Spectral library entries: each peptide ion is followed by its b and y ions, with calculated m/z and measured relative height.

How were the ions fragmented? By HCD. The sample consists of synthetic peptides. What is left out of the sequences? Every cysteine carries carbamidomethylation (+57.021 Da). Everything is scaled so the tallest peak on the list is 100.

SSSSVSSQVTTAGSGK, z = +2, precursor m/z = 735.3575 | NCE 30
147.113 = 2 "y1" | 175.071 = 12 "b2" | 204.134 = 6 "y2" | 262.103 = 3 "b3" | 291.166 = 6 "y3" | 348.188 = 16 "y4" | 349.135 = 8 "b4" | 419.225 = 13 "y5" |
448.204 = 6 "b5" | 520.273 = 13 "y6" | 535.236 = 3 "b6" | 561.293 = 1 "y12(2+)" | 621.320 = 31 "y7" | 648.326 = 1 "y14(2+)" | 691.842 = 1 "y15(2+)" | 720.389 = 22 "y8" |
750.326 = 2 "b8" | 848.447 = 13 "y9" | 935.479 = 36 "y10" | 1022.511 = 100 "y11" | 1121.580 = 14 "y12" | 1208.612 = 8 "y13" | 1295.644 = 5 "y14"

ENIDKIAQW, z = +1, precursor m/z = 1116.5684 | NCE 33
244.093 = 96 "b2" | 333.156 = 3 "y2" | 357.177 = 32 "b3" | 472.204 = 32 "b4" | 600.299 = 26 "b5" | 645.372 = 15 "y5" | 713.383 = 100 "b6" | 760.399 = 6 "y6" |
784.420 = 42 "b7" | 873.483 = 4 "y7" | 912.479 = 13 "b8"

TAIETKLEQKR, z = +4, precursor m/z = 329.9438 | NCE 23
173.092 = 11 "b2" | 175.119 = 19 "y1" | 216.140 = 7 "y3(2+)" | 301.519 = 15 "y7(3+)" | 303.214 = 3 "y2" | 337.203 = 6 "y5(2+)" | 382.228 = 48 "y9(3+)" | 401.251 = 7 "y6(2+)" |
405.907 = 22 "y10(3+)" | 431.272 = 3 "y3" | 451.775 = 42 "y7(2+)" | 516.296 = 100 "y8(2+)" | 560.315 = 6 "y4" | 572.838 = 13 "y9(2+)" | 673.399 = 8 "y5"

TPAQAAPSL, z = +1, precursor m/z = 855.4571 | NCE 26
199.108 = 2 "b2" | 219.134 = 1 "y2" | 270.145 = 2 "b3" | 316.187 = 15 "y3" | 387.224 = 7 "y4" | 398.203 = 15 "b4" | 458.261 = 1 "y5" | 469.241 = 26 "b5" |
540.278 = 100 "b6" | 586.320 = 3 "y6" | 637.330 = 2 "b7" | 657.357 = 1 "y7" | 724.362 = 4 "b8" | 754.409 = 2 "y8"

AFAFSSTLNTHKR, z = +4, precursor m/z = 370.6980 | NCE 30
175.119 = 100 "y1" | 219.113 = 83 "b2" | 290.150 = 28 "b3" | 303.214 = 21 "y2" | 328.185 = 33 "y5(2+)" | 384.727 = 31 "y6(2+)" | 435.251 = 24 "y7(2+)" | 437.218 = 7 "b4" |
440.273 = 38 "y3" | 478.767 = 19 "y8(2+)" | 522.283 = 13 "y9(2+)" | 541.320 = 33 "y4" | 655.363 = 65 "y5" | 768.448 = 21 "y6" | 869.495 = 9 "y7"

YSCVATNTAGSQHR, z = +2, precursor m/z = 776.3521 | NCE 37
175.119 = 35 "y1" | 251.103 = 17 "b2" | 312.178 = 13 "y2" | 411.133 = 28 "b3" | 584.290 = 49 "y5" | 655.327 = 41 "y6" | 756.375 = 34 "y7" | 870.418 = 48 "y8" |
971.465 = 77 "y9" | 1042.502 = 100 "y10" | 1141.571 = 33 "y11"

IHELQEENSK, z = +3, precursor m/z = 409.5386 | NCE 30
147.113 = 25 "y1" | 234.145 = 23 "y2" | 251.150 = 52 "b2" | 311.171 = 4 "b5(2+)" | 348.188 = 22 "y3" | 380.193 = 100 "b3" | 477.230 = 23 "y4" | 493.277 = 27 "b4" |
606.273 = 41 "y5" | 621.336 = 3 "b5"

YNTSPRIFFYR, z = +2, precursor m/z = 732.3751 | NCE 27
175.119 = 100 "y1" | 278.114 = 55 "b2" | 338.182 = 11 "y2" | 379.161 = 21 "b3" | 466.193 = 7 "b4" | 485.251 = 6 "y3" | 499.782 = 23 "y7(2+)" | 543.298 = 14 "y8(2+)" |
593.822 = 17 "y9(2+)" | 632.319 = 13 "y4" | 650.844 = 10 "y10(2+)" | 719.347 = 14 "b6" | 745.403 = 21 "y5" | 979.500 = 12 "b8" | 1126.568 = 30 "b9" | 1289.631 = 55 "b10"

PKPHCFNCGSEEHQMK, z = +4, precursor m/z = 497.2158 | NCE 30
147.113 = 49 "y1" | 226.155 = 52 "b2" | 230.637 = 17 "b4(2+)" | 272.139 = 9 "y4(2+)" | 278.153 = 20 "y2" | 310.652 = 15 "b5(2+)" | 336.660 = 21 "y5(2+)" | 384.187 = 17 "b6(2+)" |
406.212 = 22 "y3" | 441.208 = 23 "b7(2+)" | 444.698 = 17 "y7(2+)" | 473.208 = 18 "y8(2+)" | 509.532 = 7 "y12(3+)" | 543.271 = 38 "y4" | 553.224 = 20 "y9(2+)" | 555.219 = 24 "y13(3+)" |
570.237 = 18 "b14(3+)" | 587.569 = 100 "y14(3+)" | 593.250 = 23 "b10(2+)" | 610.245 = 27 "y10(2+)" | 630.268 = 7 "y15(3+)" | 672.313 = 33 "y5" | 763.795 = 39 "y12(2+)" | 832.324 = 10 "y13(2+)" |
888.388 = 18 "y7" | 945.409 = 30 "y8"